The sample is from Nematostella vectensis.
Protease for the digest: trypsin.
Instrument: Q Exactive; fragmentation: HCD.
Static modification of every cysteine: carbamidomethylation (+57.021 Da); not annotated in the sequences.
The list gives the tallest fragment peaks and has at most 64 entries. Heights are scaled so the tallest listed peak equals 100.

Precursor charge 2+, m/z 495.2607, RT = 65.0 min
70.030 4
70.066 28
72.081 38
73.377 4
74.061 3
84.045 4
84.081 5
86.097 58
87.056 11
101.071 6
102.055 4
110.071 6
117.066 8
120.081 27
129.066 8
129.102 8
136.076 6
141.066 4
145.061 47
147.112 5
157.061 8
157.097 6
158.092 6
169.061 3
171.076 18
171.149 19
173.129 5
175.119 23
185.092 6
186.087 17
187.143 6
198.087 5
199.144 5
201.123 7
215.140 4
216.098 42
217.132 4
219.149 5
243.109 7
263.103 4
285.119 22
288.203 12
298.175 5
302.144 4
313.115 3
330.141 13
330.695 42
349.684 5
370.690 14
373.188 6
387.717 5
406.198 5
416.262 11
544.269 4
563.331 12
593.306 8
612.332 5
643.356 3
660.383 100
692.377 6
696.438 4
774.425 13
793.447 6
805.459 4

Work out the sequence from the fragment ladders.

The precursor has m/z 495.2607 and charge 2+, which gives a neutral mass of 988.507 Da.

Stepping through the y ions from the C-terminus, beginning from water plus a proton (19.018):
y1 175.119: +156.101 = R
y2 288.203: +113.084 = L/I
y3 416.262: +128.059 = Q
y4 563.331: +147.069 = F
y5 660.383: +97.052 = P
y6 774.425: +114.042 = N
What is left from the last y ion to MH+: 215.09 = perhaps N + T, or Q + S (order unknown)

b ions in order from the N-terminus, measured from a proton (1.007):
b2 145.061: +144.054 = perhaps G + S (order unknown)
b3 216.098: +71.037 = A
b4 330.141: +114.043 = N

Putting the steps together: (144.054 Da)ANPFQLR. This is not a full sequence. Leu and Ile weigh the same, so both are written L.

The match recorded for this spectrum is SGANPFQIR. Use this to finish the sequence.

SG weighs 144.053, for the gap of 144.054.
Peptide mass: 988.509 Da (calculated).

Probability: 99%
What each peak is: [(175.119, "y1"), (288.203, "y2"), (416.262, "y3"), (563.331, "y4"), (660.383, "y5"), (330.695, "y5++"), (774.425, "y6"), (387.717, "y6++"), (145.061, "b2"), (216.098, "b3"), (330.141, "b4"), (158.092, "y1-NH3"), (643.356, "y5-NH3"), (198.087, "b3-H2O"), (313.115, "b4-NH3"), (117.066, "a2"), (302.144, "a4"), (129.066, "internal-GA"), (186.087, "internal-AN"), (243.109, "internal-GAN"), (373.188, "internal-PFQ"), (70.066, "imm P"), (84.045, "imm Q-NH3"), (86.097, "imm L/I"), (87.056, "imm N"), (101.071, "imm Q"), (120.081, "imm F")]